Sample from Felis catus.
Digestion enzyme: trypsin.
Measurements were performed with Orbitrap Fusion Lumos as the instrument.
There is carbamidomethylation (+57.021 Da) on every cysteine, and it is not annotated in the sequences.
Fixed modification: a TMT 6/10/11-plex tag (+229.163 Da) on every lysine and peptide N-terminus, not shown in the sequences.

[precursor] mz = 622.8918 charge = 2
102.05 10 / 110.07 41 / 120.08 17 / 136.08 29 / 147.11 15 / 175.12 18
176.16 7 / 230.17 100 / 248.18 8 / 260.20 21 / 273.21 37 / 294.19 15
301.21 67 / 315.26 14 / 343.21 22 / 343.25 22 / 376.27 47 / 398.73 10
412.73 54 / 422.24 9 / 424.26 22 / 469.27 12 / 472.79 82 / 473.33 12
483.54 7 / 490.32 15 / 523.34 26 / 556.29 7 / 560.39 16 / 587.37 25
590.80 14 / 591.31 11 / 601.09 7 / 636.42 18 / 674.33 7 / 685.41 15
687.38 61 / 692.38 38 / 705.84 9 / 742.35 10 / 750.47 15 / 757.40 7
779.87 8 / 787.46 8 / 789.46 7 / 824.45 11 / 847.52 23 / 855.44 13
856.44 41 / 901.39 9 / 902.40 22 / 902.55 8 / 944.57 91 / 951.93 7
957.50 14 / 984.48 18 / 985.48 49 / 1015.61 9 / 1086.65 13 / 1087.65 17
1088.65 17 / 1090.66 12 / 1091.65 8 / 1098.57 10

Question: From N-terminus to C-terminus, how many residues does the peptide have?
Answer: It has 7 residues.

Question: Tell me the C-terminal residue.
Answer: Lysine, symbol K.

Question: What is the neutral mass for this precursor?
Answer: Neutral mass = 2 × (m/z − 1.00728) = 1243.769 Da.

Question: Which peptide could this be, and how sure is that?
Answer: APPNLFK
Match confidence: almost certain

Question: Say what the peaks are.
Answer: 376.27 y1; 523.34 y2; 636.42 y3; 750.47 y4; 847.52 y5; 424.26 y5 2+; 944.57 y6; 472.79 y6 2+; 301.21 b1; 273.21 a1; 422.24 internal PPNL; 120.08 imm F; 230.17 intact tag

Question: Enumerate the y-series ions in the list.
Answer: y1, y2, y3, y4, y5 and y6.